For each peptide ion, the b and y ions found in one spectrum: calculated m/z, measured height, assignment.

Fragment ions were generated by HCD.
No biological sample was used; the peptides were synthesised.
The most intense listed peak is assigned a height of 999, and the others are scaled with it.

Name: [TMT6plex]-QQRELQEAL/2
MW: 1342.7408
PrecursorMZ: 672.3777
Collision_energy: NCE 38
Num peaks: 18
132.102 160 y1
203.139 140 y2
332.182 20 y3
358.229 140 b1
386.219 180 b4^2
442.761 100 b5^2
460.240 10 y4
486.287 80 b2
506.790 410 b6^2
571.312 999 b7^2
606.830 440 b8^2
642.388 30 b3
771.431 20 b4
858.468 30 y7
884.515 50 b5
986.527 70 y8
1012.574 50 b6
1141.616 40 b7

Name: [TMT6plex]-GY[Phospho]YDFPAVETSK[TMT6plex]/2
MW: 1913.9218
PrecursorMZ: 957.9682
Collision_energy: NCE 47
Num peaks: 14
287.192 519 b1
376.276 340 y1
463.308 230 y2
530.221 370 b2
564.355 180 y3
693.285 120 b3
693.398 90 y4
792.466 70 y5
808.312 999 b4
863.504 30 y6
955.380 160 b5
960.556 80 y7
1052.433 20 b6
1123.470 40 b7

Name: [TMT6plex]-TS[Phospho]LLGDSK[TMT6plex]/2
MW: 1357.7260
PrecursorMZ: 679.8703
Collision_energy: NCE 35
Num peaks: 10
331.218 330 b1
376.276 310 y1
463.308 999 y2
498.216 70 b2
578.335 110 y3
635.356 460 y4
724.384 100 b4
748.440 260 y5
861.524 250 y6
896.433 70 b6

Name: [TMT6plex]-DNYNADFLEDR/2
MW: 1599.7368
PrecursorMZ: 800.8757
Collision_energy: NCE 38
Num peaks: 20
175.119 999 y1
290.146 509 y2
345.197 430 b1
419.188 50 y3
459.240 290 b2
532.273 70 y4
622.303 200 b3
679.341 859 y5
736.346 240 b4
794.368 50 y6
807.383 120 b5
865.405 70 y7
922.410 829 b6
979.448 70 y8
1069.479 210 b7
1142.511 60 y9
1182.563 70 b8
1256.554 190 y10
1311.605 30 b9
1426.632 90 b10

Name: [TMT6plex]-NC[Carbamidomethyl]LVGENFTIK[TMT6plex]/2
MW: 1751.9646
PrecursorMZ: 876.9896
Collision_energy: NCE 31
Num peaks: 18
344.213 285 b1
376.276 999 y1
489.360 285 y2
504.244 428 b2
590.407 285 y3
617.328 714 b3
716.396 856 b4
737.476 143 y4
773.418 143 b5
851.519 428 y5
902.460 428 b6
1016.503 285 b7
1037.583 999 y7
1136.651 428 y8
1163.572 143 b8
1264.619 285 b9
1377.703 285 b10
1409.766 143 y10

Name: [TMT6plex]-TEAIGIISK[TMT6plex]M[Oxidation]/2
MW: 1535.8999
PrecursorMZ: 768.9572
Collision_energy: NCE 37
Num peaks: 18
166.053 10 y1
331.218 240 b1
460.260 729 b2
523.311 50 y2
531.298 999 b3
610.343 80 y3
644.382 619 b4
686.434 270 b9^2
701.403 829 b5
723.427 90 y4
814.487 829 b6
836.511 20 y5
893.533 120 y6
927.571 470 b7
1006.617 40 y7
1014.603 250 b8
1077.654 30 y8
1206.697 20 y9

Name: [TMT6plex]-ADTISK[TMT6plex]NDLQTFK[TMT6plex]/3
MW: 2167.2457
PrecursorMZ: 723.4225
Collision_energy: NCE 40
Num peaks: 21
301.207 290 b1
376.276 789 y1
416.234 579 b2
517.282 240 b3
523.344 330 y2
537.832 60 b6^2
594.853 100 b7^2
624.392 390 y3
630.366 250 b4
652.367 999 b8^2
708.909 80 b9^2
717.398 230 b5
752.450 180 y4
769.951 80 y9^2
772.938 200 b10^2
865.534 360 y5
877.017 140 y11^2
934.530 90 y12^2
980.561 90 y6
1094.604 160 y7
1303.726 60 b8

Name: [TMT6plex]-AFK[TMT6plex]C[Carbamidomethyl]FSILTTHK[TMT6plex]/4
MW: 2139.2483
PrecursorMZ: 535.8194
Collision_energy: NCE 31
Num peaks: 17
257.171 579 y2^2
307.695 246 y3^2
358.219 159 y4^2
376.276 854 y1
403.270 130 b3^2
414.761 116 y5^2
483.286 145 b4^2
513.335 724 y2
556.820 145 b5^2
600.336 695 b6^2
614.382 333 y3
656.878 999 b7^2
713.420 507 b8^2
715.430 333 y4
763.944 203 b9^2
814.468 101 b10^2
828.514 58 y5